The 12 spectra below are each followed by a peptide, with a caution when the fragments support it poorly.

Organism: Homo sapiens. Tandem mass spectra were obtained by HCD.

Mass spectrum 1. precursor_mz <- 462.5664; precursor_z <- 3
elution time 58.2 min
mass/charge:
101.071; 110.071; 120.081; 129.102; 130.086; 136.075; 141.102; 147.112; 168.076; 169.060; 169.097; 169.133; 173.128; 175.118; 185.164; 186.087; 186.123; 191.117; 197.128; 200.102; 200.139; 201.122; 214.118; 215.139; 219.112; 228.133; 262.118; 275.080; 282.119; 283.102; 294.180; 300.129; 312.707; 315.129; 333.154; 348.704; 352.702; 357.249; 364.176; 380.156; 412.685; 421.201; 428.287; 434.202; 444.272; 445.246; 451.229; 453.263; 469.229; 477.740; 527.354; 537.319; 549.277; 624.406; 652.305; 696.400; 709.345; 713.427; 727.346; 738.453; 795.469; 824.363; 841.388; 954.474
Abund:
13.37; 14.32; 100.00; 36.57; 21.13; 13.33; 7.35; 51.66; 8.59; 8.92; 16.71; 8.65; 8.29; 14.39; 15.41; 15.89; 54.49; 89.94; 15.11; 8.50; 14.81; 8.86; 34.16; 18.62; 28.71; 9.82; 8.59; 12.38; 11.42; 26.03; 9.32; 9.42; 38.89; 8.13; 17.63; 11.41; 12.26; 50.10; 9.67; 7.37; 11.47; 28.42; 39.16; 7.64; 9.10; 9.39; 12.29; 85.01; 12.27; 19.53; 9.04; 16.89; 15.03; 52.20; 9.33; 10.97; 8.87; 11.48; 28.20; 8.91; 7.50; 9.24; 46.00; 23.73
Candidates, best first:
- AFNVINGGSHAGNK (prob. 90%)
Formula: C59H92N20O19
Order taken from the database: A1-F2, G7-N13
Assigned peaks: 147.11 -> y1; 727.35 -> y8; 364.18 -> y8^2; 841.39 -> y9; 421.20 -> y9^2; 954.47 -> y10; 477.74 -> y10^2; 219.11 -> b2; 333.15 -> b3; 129.10 -> y1-H2O; 130.09 -> y1-NH3; 824.36 -> y9-NH3; 412.69 -> y9-NH3^2; 469.23 -> y10-NH3^2; 191.12 -> a2; 282.12 -> internal GSH; 110.07 -> imm(H); 120.08 -> imm(F)

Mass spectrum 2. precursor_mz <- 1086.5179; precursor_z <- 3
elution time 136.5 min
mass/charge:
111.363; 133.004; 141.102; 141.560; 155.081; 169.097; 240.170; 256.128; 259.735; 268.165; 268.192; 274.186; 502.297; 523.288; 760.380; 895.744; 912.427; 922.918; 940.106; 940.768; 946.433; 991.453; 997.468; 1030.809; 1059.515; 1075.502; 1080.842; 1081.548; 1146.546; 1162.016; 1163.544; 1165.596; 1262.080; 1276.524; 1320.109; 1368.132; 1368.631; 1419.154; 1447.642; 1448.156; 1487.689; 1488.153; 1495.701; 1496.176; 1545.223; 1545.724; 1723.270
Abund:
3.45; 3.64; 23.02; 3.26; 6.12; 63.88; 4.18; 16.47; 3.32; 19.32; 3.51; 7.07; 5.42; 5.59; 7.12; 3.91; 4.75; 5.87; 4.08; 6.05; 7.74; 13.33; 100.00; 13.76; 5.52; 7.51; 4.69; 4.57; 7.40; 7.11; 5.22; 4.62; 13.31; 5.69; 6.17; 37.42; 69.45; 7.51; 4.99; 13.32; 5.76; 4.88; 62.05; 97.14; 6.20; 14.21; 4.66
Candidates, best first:
- APVPGTPDSLSSGSSRDVQGTDASLDEELDRV (prob. 90%)
Formula: C133H217N39O56
Order taken from the database: A1-P2, P4-T6, P7-D8, S9-L10, S11-D22, A23-D26, L29-D30, R31-V32
Assigned peaks: 274.19 -> y2; 502.30 -> y4; 760.38 -> y6; 1146.55 -> y10; 1162.02 -> y22^2; 1262.08 -> y24^2; 1368.13 -> y26^2; 1495.70 -> y29^2; 997.47 -> y29^3; 1545.22 -> y30^2; 169.10 -> b2; 268.17 -> b3; 523.29 -> b6; 141.10 -> a2; 240.17 -> a3; 1080.84 -> p-NH3^3; 256.13 -> internal PGT; 1368.63 -> y26^2 iso1; 1545.72 -> y30^2 iso1

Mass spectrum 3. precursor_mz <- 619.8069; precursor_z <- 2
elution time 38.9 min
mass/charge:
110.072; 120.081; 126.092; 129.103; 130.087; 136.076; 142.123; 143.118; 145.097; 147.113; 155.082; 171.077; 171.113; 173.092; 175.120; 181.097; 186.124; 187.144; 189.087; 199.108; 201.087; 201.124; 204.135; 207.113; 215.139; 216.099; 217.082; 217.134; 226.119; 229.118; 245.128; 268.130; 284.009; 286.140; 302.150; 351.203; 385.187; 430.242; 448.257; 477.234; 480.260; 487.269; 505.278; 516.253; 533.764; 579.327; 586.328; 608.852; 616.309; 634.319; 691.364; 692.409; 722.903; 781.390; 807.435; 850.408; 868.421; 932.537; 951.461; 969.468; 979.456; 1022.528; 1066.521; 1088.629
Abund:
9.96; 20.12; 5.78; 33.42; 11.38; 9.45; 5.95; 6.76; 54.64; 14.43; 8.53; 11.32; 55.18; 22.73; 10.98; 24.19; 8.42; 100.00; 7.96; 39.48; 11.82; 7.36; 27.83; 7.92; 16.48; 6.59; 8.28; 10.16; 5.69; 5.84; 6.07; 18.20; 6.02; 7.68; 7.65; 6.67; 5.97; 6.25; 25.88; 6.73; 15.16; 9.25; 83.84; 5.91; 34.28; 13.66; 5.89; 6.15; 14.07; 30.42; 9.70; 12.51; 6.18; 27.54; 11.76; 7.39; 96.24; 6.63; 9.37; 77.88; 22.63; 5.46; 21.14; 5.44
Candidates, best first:
- TAPTSFEGPFGK (prob. 99%)
Formula: C57H83N13O18
Order taken from the database: T1-A2
Assigned peaks: 147.11 -> y1; 204.14 -> y2; 351.20 -> y3; 448.26 -> y4; 505.28 -> y5; 634.32 -> y6; 781.39 -> y7; 868.42 -> y8; 969.47 -> y9; 1066.52 -> y10; 533.76 -> y10^2; 173.09 -> b2; 129.10 -> y1-H2O; 130.09 -> y1-NH3; 186.12 -> y2-H2O; 430.24 -> y4-H2O; 616.31 -> y6-H2O; 850.41 -> y8-H2O; 951.46 -> y9-H2O; 155.08 -> b2-H2O; 145.10 -> a2; 171.08 -> internal TS-H2O; 171.11 -> internal PT-CO; 181.10 -> internal PT-H2O; 189.09 -> internal TS; 199.11 -> internal PT; 217.13 -> internal PF-CO; 245.13 -> internal PF; 268.13 -> internal PTS-H2O; 286.14 -> internal PTS; 302.15 -> internal GPF; 120.08 -> imm(F)

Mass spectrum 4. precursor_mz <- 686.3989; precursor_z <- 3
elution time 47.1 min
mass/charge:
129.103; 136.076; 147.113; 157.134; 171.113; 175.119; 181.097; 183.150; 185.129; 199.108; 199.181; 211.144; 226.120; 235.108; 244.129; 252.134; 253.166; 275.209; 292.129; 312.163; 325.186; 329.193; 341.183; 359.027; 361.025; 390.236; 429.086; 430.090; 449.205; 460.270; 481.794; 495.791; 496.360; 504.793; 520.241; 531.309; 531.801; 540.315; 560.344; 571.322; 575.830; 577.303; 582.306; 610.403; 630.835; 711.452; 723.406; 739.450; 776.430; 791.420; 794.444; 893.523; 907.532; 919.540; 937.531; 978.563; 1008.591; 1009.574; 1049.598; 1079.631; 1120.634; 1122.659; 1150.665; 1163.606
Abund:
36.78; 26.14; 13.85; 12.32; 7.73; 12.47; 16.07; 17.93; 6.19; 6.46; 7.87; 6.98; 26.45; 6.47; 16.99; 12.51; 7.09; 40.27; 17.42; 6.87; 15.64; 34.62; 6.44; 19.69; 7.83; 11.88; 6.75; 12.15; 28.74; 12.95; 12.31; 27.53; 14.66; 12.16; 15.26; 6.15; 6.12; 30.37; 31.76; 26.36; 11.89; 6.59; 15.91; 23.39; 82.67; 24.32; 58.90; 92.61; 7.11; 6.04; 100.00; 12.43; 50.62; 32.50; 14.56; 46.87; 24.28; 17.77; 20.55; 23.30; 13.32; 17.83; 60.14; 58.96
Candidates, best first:
- LRIINEPTAAAIAYGLDKK (prob. 99%)
Formula: C93H157N25O27
Order taken from the database: L1-I4, P7-T8, G15-L16
Assigned peaks: 147.11 -> y1; 275.21 -> y2; 390.24 -> y3; 560.34 -> y5; 723.41 -> y6; 794.44 -> y7; 907.53 -> y8; 978.56 -> y9; 1049.60 -> y10; 1120.63 -> y11; 496.36 -> b4; 610.40 -> b5; 739.45 -> b6; 937.53 -> b8; 1008.59 -> b9; 504.79 -> b9^2; 1079.63 -> b10; 540.32 -> b10^2; 1150.67 -> b11; 575.83 -> b11^2; 129.10 -> y1-H2O; 776.43 -> y7-H2O; 253.17 -> b2-NH3; 919.54 -> b8-H2O; 460.27 -> b8-H2O^2; 495.79 -> b9-H2O^2; 531.31 -> b10-H2O^2; 531.80 -> b10-NH3^2; 711.45 -> a6; 1122.66 -> a11; 157.13 -> internal AI-CO; 171.11 -> internal GL; 181.10 -> internal PT-H2O; 185.13 -> internal AI; 199.11 -> internal PT; 235.11 -> internal AY; 244.13 -> internal DK; 292.13 -> internal AYG; 341.18 -> internal PTAA; 449.21 -> internal YGLD; 136.08 -> imm(Y)

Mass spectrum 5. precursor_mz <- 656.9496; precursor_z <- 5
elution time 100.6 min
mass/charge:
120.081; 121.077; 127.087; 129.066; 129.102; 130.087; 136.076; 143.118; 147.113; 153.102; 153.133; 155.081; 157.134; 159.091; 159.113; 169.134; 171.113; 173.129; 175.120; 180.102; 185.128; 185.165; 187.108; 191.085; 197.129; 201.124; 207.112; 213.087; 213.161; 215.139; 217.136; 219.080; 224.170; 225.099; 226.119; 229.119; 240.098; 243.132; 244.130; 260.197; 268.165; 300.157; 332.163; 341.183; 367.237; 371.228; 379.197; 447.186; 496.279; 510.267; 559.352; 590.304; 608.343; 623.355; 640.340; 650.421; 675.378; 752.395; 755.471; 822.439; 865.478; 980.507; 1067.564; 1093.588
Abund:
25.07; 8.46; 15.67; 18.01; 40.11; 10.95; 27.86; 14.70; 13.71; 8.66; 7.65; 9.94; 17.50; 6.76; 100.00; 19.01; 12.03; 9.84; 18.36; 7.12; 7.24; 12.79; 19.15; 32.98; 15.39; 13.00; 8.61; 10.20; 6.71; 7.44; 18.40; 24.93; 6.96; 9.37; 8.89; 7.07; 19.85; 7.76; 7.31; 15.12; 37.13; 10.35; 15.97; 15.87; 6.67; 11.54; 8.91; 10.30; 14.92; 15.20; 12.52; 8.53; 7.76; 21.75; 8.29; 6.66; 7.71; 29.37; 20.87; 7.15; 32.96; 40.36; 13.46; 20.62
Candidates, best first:
- (carb)-DLARLLRDYQELMNTKLALDLEIATYR (prob. 90%)
Formula: C144H238N40O45S
Order taken from the database: D1-A18, A24-Y26
Assigned peaks: 175.12 -> y1; 510.27 -> y4; 623.36 -> y5; 752.40 -> y6; 865.48 -> y7; 980.51 -> y8; 1093.59 -> y9; 244.13 -> a2; 300.16 -> internal ALD; 136.08 -> imm(Y)

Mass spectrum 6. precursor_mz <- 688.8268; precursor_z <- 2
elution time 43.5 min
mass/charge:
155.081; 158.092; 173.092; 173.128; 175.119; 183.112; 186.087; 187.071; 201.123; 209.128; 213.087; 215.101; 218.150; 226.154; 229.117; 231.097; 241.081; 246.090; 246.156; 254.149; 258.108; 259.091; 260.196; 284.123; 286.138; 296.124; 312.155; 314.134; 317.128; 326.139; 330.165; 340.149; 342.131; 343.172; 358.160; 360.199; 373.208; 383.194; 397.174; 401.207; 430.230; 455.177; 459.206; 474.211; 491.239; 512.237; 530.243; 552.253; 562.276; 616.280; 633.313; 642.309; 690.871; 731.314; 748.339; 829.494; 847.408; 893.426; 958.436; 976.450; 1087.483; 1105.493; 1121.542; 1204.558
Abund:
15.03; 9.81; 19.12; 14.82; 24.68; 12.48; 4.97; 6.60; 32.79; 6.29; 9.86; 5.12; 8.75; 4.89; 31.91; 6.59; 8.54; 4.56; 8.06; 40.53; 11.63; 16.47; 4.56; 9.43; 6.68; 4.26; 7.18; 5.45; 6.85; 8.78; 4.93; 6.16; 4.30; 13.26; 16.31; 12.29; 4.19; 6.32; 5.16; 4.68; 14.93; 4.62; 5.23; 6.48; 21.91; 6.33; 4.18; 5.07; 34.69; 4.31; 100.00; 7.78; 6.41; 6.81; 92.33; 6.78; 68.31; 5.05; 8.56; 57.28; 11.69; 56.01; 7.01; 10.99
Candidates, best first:
- ATVEEVDAAMNAR (prob. 99%)
Formula: C55H93N17O22S
Order taken from the database: A1-T2
Assigned peaks: 175.12 -> y1; 246.16 -> y2; 360.20 -> y3; 491.24 -> y4; 562.28 -> y5; 633.31 -> y6; 748.34 -> y7; 847.41 -> y8; 976.45 -> y9; 1105.49 -> y10; 1204.56 -> y11; 173.09 -> b2; 401.21 -> b4; 530.24 -> b5; 158.09 -> y1-NH3; 343.17 -> y3-NH3; 474.21 -> y4-NH3; 616.28 -> y6-NH3; 731.31 -> y7-NH3; 958.44 -> y9-H2O; 1087.48 -> y10-H2O; 155.08 -> b2-H2O; 254.15 -> b3-H2O; 383.19 -> b4-H2O; 512.24 -> b5-H2O; 373.21 -> a4; 173.13 -> internal TV-CO; 183.11 -> internal TV-H2O; 186.09 -> internal NA; 187.07 -> internal DA; 201.12 -> internal TV; 215.10 -> internal VD; 229.12 -> internal VE; 231.10 -> internal EE-CO; 241.08 -> internal EE-H2O; 246.09 -> internal MN; 258.11 -> internal DAA; 259.09 -> internal EE; 286.14 -> internal VDA; 312.16 -> internal TVE-H2O; 317.13 -> internal AMN; 330.17 -> internal TVE; 340.15 -> internal VEE-H2O; 358.16 -> internal VEE; 459.21 -> internal TVEE

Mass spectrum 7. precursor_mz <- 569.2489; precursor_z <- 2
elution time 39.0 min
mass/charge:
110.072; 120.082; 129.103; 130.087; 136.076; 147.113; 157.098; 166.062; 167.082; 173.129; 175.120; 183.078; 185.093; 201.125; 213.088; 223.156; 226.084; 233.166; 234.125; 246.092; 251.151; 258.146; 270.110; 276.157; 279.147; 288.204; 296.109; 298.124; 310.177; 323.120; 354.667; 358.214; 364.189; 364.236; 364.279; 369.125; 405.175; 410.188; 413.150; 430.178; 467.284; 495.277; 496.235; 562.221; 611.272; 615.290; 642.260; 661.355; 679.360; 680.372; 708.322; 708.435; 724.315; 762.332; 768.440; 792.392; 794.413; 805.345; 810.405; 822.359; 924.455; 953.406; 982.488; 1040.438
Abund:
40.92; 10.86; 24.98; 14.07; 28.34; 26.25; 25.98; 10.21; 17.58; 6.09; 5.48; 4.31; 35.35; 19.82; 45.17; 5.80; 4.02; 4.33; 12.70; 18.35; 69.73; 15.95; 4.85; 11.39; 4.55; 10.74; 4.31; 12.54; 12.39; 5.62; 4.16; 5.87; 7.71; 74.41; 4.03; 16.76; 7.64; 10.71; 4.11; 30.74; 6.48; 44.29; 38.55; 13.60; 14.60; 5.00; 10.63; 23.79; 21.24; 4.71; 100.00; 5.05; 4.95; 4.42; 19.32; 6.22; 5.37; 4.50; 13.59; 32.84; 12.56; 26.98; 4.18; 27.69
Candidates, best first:
- PSMNPDGYEK (prob. 99%)
Formula: C48H72N12O18S
Order taken from the database: G7-Y8
Assigned peaks: 147.11 -> y1; 276.16 -> y2; 496.24 -> y4; 611.27 -> y5; 708.32 -> y6; 354.67 -> y6^2; 822.36 -> y7; 953.41 -> y8; 1040.44 -> y9; 185.09 -> b2; 430.18 -> b4; 642.26 -> b6; 129.10 -> y1-H2O; 130.09 -> y1-NH3; 258.15 -> y2-H2O; 805.35 -> y7-NH3; 167.08 -> b2-H2O; 298.12 -> b3-H2O; 413.15 -> b4-NH3; 157.10 -> a2; 213.09 -> internal PD; 246.09 -> internal MN; 270.11 -> internal PDG; 562.22 -> internal PDGYE; 136.08 -> imm(Y)

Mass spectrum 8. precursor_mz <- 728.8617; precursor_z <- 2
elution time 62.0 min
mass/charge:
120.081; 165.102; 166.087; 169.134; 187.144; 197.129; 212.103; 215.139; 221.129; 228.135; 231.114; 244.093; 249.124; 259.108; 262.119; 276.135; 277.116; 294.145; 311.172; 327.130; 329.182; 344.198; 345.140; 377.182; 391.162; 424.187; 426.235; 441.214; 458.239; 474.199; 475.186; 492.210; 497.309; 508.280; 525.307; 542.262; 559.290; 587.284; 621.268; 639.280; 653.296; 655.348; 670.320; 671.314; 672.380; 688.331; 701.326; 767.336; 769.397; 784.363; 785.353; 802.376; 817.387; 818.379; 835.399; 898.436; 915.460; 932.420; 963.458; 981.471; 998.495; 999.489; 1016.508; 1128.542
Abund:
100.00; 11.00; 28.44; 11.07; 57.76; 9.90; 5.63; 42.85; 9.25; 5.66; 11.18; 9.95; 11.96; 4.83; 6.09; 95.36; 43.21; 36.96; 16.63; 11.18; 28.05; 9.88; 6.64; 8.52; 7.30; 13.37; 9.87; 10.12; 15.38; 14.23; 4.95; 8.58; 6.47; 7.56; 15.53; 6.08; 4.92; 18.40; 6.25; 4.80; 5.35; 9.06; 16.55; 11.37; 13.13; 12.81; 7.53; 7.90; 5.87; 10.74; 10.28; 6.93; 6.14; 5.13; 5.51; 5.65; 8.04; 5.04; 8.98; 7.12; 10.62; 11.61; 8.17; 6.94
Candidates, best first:
- TLNPVFNETFQF (prob. 99%)
Formula: C69H97N15O20
Order taken from the database: T1-L2
Assigned peaks: 166.09 -> y1; 294.15 -> y2; 441.21 -> y3; 542.26 -> y4; 671.31 -> y5; 785.35 -> y6; 932.42 -> y7; 1128.54 -> y9; 215.14 -> b2; 329.18 -> b3; 426.24 -> b4; 525.31 -> b5; 672.38 -> b6; 915.46 -> b8; 1016.51 -> b9; 276.14 -> y2-H2O; 277.12 -> y2-NH3; 424.19 -> y3-NH3; 653.30 -> y5-H2O; 767.34 -> y6-H2O; 197.13 -> b2-H2O; 311.17 -> b3-H2O; 508.28 -> b5-NH3; 655.35 -> b6-NH3; 769.40 -> b7-NH3; 898.44 -> b8-NH3; 998.50 -> b9-H2O; 999.49 -> b9-NH3; 187.14 -> a2; 497.31 -> a5; 212.10 -> internal NP; 221.13 -> internal TF-CO; 228.14 -> internal LN; 231.11 -> internal TF-H2O; 244.09 -> internal NE; 249.12 -> internal TF; 262.12 -> internal FN; 327.13 -> internal NET-H2O; 344.20 -> internal PVF; 345.14 -> internal NET; 377.18 -> internal TFQ; 391.16 -> internal FNE; 458.24 -> internal NPVF; 492.21 -> internal FNET; 587.28 -> internal PVFNE; 688.33 -> internal PVFNET; 120.08 -> imm(F)

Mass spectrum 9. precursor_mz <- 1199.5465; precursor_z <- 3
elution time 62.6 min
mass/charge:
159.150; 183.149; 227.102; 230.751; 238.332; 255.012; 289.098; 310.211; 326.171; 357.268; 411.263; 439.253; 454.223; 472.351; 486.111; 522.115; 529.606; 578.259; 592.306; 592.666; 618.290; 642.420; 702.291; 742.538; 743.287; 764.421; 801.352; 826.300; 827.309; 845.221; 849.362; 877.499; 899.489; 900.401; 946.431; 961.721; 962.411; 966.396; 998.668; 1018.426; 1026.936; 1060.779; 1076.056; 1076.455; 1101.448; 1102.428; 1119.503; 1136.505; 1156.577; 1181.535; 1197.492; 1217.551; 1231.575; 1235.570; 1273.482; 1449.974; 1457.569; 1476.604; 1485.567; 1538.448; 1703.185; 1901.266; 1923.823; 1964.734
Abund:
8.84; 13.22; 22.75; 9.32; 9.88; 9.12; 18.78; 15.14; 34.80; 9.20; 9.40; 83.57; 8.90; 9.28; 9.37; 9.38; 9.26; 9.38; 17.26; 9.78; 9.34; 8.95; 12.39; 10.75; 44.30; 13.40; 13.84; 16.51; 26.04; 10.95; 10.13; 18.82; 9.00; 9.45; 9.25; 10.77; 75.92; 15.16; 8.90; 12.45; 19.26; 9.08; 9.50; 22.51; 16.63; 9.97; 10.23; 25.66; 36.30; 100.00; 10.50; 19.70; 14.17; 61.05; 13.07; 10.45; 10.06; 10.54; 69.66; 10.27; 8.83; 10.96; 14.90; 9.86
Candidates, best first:
- YASIC(cam)QQN(deam)GLVPIVEPEVIPDGDHDLEHC(cam)QY (prob. 80%)
- YASIC(cam)Q(deam)QNGLVPIVEPEVIPDGDHDLEHC(cam)QY (prob. 5%)
Assigned peaks, assuming the first: 849.36 -> y6; 1101.45 -> y8; 1273.48 -> y10; 1485.57 -> y12; 743.29 -> y12^2; 1923.82 -> y16; 962.41 -> y16^2; 1026.94 -> y17^2; 1076.46 -> y18^2; 1181.54 -> y20^2; 966.40 -> b8; 1136.51 -> b10; 1235.57 -> b11; 1018.43 -> y17-NH3^2; 1217.55 -> b11-H2O; 227.10 -> internal EP; 289.10 -> internal C(cam)Q; 310.21 -> internal LVP; 326.17 -> internal VEP; 439.25 -> internal PIVE

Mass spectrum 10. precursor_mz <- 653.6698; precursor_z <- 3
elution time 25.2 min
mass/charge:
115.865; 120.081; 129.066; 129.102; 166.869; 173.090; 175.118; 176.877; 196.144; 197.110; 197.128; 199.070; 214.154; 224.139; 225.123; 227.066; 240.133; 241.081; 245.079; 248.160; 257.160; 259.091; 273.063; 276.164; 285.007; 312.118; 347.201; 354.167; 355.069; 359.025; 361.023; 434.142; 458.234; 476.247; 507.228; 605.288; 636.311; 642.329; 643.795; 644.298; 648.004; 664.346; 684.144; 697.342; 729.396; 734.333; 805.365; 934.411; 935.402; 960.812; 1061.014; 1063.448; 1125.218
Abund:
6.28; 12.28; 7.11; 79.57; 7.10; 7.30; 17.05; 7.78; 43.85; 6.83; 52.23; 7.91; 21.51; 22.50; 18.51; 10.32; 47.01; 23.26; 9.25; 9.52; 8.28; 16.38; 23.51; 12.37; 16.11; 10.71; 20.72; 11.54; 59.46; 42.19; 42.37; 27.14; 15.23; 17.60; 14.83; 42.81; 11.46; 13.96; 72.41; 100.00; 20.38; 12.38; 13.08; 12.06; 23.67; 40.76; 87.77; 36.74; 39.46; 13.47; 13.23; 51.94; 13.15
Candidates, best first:
- KQLKRQ(deam)LEEAEEEATR (prob. 60%)
- KQLKRQLEEAEEEATR as its M+1 isotope (prob. 25%)
Assigned peaks, assuming the first: 175.12 -> y1; 276.16 -> y2; 347.20 -> y3; 476.25 -> y4; 605.29 -> y5; 734.33 -> y6; 805.37 -> y7; 934.41 -> y8; 1063.45 -> y9; 257.16 -> b2; 458.23 -> y4-H2O; 644.30 -> y11-H2O^2; 240.13 -> b2-NH3; 120.08 -> b2-H2O^2; 648.00 -> p-NH3^3

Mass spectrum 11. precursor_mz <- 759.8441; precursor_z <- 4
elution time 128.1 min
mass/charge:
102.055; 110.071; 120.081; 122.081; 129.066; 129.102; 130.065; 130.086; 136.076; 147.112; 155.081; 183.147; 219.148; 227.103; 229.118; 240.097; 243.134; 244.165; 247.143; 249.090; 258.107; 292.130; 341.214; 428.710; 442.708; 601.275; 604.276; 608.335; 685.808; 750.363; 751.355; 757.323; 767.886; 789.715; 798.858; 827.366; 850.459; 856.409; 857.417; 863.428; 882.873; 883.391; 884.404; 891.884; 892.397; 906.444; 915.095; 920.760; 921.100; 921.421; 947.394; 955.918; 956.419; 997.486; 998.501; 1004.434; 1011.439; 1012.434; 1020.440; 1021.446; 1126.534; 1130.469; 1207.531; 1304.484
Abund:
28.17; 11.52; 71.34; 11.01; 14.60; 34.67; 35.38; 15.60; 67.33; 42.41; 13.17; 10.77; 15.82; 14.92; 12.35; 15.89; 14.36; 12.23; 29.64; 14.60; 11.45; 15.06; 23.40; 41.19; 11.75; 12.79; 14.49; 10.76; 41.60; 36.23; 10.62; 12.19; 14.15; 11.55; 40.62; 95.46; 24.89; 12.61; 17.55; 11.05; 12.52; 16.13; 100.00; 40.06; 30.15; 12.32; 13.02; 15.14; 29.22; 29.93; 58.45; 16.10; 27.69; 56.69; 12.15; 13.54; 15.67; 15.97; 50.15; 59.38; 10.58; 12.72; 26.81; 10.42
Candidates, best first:
- M(ox)EPRAPWIEQEGPEYWDQETRNMK (prob. 99%)
Formula: C132H194N36O43S2
Order taken from the database: M1-E2, P3-A5, P6-W7, P13-E14, W16-D17, Q18-M23
Assigned peaks: 147.11 -> y1; 906.44 -> y7; 604.28 -> y9^2; 685.81 -> y10^2; 798.86 -> y12^2; 827.37 -> y13^2; 891.88 -> y14^2; 955.92 -> y15^2; 1020.44 -> y16^2; 920.76 -> y22^3; 601.28 -> b5; 884.40 -> b7; 442.71 -> b7^2; 997.49 -> b8; 1126.53 -> b9; 129.10 -> y1-H2O; 130.09 -> y1-NH3; 1004.43 -> y8-NH3; 882.87 -> y14-H2O^2; 947.39 -> y15-NH3^2; 1011.44 -> y16-H2O^2; 249.09 -> a2; 856.41 -> a7; 155.08 -> internal GP; 227.10 -> internal EP; 240.10 -> internal EQ-H2O; 243.13 -> internal IE; 258.11 -> internal EQ; 102.06 -> imm(E); 136.08 -> imm(Y); 921.10 -> y22^3 iso1; 956.42 -> y15^2 iso1

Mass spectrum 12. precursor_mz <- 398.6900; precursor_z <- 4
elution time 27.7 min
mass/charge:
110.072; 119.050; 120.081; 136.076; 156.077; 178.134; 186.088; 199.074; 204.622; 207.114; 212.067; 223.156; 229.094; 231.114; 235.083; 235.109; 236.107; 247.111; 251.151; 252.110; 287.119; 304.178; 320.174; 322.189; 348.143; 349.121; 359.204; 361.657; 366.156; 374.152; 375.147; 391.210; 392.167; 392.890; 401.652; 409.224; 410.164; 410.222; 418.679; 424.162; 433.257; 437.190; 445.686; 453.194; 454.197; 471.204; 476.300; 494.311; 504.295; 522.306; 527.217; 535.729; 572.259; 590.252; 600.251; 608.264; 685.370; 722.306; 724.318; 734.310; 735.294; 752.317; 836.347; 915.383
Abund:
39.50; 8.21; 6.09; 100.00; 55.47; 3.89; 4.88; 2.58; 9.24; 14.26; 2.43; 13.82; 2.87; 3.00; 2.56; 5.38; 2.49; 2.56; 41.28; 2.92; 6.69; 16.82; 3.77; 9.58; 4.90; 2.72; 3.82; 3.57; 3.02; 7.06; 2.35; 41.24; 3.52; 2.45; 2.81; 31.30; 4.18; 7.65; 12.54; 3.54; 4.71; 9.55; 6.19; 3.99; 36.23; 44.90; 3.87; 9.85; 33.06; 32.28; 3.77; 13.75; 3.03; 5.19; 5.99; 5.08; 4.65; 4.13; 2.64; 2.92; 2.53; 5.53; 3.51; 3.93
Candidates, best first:
- HLASLYANNHPSMH (prob. 90%)
Formula: C69H102N22O20S
Order taken from the database: H1-L2
Assigned peaks: 156.08 -> y1; 287.12 -> y2; 374.15 -> y3; 471.20 -> y4; 236.11 -> y4^2; 608.26 -> y5; 722.31 -> y6; 361.66 -> y6^2; 836.35 -> y7; 418.68 -> y7^2; 454.20 -> y8^2; 535.73 -> y9^2; 251.15 -> b2; 322.19 -> b3; 409.22 -> b4; 522.31 -> b5; 685.37 -> b6; 453.19 -> y4-H2O; 590.25 -> y5-H2O; 410.16 -> y7-NH3^2; 445.69 -> y8-NH3^2; 527.22 -> y9-NH3^2; 304.18 -> b3-H2O; 391.21 -> b4-H2O; 504.30 -> b5-H2O; 223.16 -> a2; 494.31 -> a5; 186.09 -> internal AN; 207.11 -> internal YA-CO; 229.09 -> internal NN; 235.11 -> internal YA; 252.11 -> internal NH; 366.16 -> internal NNH; 437.19 -> internal ANNH; 110.07 -> imm(H); 136.08 -> imm(Y)